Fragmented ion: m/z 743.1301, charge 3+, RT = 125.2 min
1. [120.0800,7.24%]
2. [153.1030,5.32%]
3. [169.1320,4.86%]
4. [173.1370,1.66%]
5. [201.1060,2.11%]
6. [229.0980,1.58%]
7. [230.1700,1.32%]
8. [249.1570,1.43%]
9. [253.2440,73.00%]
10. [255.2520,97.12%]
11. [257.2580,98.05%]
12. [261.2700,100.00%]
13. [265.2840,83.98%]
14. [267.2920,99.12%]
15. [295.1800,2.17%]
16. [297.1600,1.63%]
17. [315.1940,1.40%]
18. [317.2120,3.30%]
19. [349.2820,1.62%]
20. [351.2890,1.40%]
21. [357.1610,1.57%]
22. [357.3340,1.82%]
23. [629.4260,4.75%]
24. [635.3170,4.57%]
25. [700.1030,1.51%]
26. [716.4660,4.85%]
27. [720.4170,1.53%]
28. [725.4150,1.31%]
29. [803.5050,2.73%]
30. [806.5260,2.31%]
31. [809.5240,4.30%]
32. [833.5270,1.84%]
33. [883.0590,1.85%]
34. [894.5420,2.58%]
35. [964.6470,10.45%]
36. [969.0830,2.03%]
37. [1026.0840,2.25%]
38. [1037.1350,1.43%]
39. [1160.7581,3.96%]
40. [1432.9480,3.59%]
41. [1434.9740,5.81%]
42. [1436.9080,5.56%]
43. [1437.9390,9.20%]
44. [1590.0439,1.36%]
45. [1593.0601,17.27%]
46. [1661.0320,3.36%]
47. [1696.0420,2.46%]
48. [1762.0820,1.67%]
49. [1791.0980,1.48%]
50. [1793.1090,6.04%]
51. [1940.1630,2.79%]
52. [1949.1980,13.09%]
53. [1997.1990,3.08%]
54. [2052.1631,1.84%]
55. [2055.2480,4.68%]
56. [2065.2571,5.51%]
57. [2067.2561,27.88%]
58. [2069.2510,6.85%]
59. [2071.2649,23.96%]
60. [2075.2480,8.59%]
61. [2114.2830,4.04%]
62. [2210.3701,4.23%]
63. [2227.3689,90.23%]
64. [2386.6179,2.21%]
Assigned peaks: [(635.32, "y5"), (1696.04, "y9"), (964.65, "b3"), (1160.76, "b5"), (1593.06, "b6"), (1949.20, "b9"), (2227.37, "precursor"), (120.08, "imm(F)")]
ID: (+304.21)-NLK(+304.21)PVK(+304.21)PMQFL (prob. 0.50); else something unlisted (prob. 0.50)

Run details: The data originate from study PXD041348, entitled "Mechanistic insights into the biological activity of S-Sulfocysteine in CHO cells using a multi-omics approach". The origin of the sample is Cricetulus griseus. The sample was digested using trypsin. Data were collected on timsTOF Pro.